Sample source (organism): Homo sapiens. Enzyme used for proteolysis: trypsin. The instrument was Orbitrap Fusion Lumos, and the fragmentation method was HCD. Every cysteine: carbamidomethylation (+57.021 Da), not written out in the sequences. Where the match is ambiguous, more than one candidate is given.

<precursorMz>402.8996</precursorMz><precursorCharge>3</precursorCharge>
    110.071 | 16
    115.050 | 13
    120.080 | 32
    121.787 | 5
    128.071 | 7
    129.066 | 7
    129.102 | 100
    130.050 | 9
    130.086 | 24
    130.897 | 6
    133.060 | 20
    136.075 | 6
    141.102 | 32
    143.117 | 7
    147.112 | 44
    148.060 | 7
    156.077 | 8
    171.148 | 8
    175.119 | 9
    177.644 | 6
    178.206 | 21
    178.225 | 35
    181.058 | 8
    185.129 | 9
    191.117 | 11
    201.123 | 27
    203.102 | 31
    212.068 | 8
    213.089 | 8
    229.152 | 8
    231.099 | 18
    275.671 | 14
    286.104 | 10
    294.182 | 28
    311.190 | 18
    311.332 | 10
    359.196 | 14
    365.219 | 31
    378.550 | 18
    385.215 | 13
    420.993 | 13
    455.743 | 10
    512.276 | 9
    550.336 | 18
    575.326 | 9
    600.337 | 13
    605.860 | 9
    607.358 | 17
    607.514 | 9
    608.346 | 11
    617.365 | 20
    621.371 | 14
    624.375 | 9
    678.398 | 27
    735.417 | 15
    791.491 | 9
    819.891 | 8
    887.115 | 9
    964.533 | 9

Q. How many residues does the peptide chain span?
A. It has 10 residues.

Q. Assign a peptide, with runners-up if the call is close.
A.
1) KTELGAK(gg)AFK: 99%

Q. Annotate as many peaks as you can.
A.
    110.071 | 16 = none
    115.050 | 13 = none
    120.080 | 32 = immonium F
    121.787 | 5 = none
    128.071 | 7 = none
    129.066 | 7 = none
    129.102 | 100 = y1-H2O
    130.050 | 9 = none
    130.086 | 24 = y1-NH3
    130.897 | 6 = none
    133.060 | 20 = none
    136.075 | 6 = none
    141.102 | 32 = none
    143.117 | 7 = none
    147.112 | 44 = y1
    148.060 | 7 = none
    156.077 | 8 = none
    171.148 | 8 = none
    175.119 | 9 = none
    177.644 | 6 = none
    178.206 | 21 = none
    178.225 | 35 = none
    181.058 | 8 = none
    185.129 | 9 = none
    191.117 | 11 = none
    201.123 | 27 = none
    203.102 | 31 = none
    212.068 | 8 = none
    213.089 | 8 = none
    229.152 | 8 = none
    231.099 | 18 = none
    275.671 | 14 = none
    286.104 | 10 = none
    294.182 | 28 = y2
    311.190 | 18 = none
    311.332 | 10 = none
    359.196 | 14 = b3
    365.219 | 31 = y3
    378.550 | 18 = none
    385.215 | 13 = none
    420.993 | 13 = none
    455.743 | 10 = none
    512.276 | 9 = b5-NH3
    550.336 | 18 = none
    575.326 | 9 = none
    600.337 | 13 = b6
    605.860 | 9 = none
    607.358 | 17 = y4
    607.514 | 9 = none
    608.346 | 11 = none
    617.365 | 20 = none
    621.371 | 14 = none
    624.375 | 9 = none
    678.398 | 27 = y5
    735.417 | 15 = y6
    791.491 | 9 = none
    819.891 | 8 = none
    887.115 | 9 = none
    964.533 | 9 = none

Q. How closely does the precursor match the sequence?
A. +0.1 ppm, based on a calculated m/z of 402.8996.